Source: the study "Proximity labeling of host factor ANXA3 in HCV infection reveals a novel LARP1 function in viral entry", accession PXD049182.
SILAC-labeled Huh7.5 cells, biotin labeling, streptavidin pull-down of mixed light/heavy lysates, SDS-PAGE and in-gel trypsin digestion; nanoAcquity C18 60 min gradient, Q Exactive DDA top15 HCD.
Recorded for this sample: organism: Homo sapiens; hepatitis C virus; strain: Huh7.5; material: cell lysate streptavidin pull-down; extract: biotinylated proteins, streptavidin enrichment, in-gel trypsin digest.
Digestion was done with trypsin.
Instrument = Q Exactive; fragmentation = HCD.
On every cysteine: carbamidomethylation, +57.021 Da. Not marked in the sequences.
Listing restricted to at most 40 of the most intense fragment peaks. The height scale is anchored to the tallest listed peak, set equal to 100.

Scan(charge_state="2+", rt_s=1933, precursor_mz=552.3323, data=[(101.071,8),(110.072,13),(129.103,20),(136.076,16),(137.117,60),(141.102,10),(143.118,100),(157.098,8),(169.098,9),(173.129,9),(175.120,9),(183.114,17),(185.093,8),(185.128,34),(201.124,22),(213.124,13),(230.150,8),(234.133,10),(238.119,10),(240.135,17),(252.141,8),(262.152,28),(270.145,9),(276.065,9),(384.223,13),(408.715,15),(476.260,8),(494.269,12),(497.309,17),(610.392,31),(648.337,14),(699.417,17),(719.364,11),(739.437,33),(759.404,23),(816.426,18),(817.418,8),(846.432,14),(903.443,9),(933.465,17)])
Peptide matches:
  LDK[Label:13C(6)15N(2)]ELLAQR[Label:13C(6)15N(4)]: confident
Mods: a heavy SILAC label on K3 and a heavy SILAC label on R9; Molecular formula: C35[13C]12H84N8[15N]6O15; Monoisotopic mass: 1102.6465 Da; Precursor error: +3.2 ppm; Share of listed intensity explained: 25%; Bonds covered: 5 of 8; Precursor neutral mass: 1102.650 Da
Assignments:
- y1, 185.128
- y6, 739.437
- y5, 610.392
- a2, 201.124
- y4, 497.309
- y3, 384.223
- b4, 494.269
- Q immonium, 101.071
- b4-H2O, 476.260